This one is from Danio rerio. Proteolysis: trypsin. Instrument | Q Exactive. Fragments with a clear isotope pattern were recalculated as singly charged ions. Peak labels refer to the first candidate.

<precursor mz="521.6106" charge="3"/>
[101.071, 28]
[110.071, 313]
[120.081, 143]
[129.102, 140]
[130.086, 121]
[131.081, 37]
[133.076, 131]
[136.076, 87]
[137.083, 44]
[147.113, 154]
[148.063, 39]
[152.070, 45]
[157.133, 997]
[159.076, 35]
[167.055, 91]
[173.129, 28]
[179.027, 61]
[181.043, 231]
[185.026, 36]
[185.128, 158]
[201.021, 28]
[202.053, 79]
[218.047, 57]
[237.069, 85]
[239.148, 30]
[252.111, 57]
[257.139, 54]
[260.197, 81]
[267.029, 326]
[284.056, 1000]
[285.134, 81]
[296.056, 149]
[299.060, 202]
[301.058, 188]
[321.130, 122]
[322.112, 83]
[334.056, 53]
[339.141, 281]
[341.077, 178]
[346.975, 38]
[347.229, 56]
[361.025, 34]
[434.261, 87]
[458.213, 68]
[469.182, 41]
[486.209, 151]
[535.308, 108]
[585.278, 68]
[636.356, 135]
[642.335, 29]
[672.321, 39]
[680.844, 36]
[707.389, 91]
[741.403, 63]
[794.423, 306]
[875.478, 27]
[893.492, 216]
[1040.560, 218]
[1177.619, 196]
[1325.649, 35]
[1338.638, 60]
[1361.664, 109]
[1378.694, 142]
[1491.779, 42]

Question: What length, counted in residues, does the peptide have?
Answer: Length: 15 residues.

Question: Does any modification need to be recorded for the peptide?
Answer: No modification to report.

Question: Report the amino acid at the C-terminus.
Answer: Lysine [K].

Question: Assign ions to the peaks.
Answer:
147.113  y1
260.197  y2
347.229  y3
434.261  y4
535.308  y5
636.356  y6
707.389  y7
794.423  y8
893.492  y9
1040.560  y10
1177.619  y11
1378.694  y13
1491.779  y14
185.128  b2
129.102  y1-H2O
130.086  y1-NH3
875.478  y9-H2O
1361.664  y13-NH3
680.844  y13-H2O 2+
157.133  a2
131.081  int(SA-CO)
159.076  int(SA)
252.111  int(NH)
257.139  int(HF-CO)
285.134  int(HF)
321.130  int(SNH-H2O)
339.141  int(SNH)
486.209  int(SNHF)
110.071  immonium H
120.081  immonium F

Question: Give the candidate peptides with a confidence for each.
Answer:
1. AISNHFVSATTSSLK - confident, 99%

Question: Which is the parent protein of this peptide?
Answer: Core histone macro-H2A.2 isoform X1 (macroh2a2, A0AC58H129), residues 328 to 342.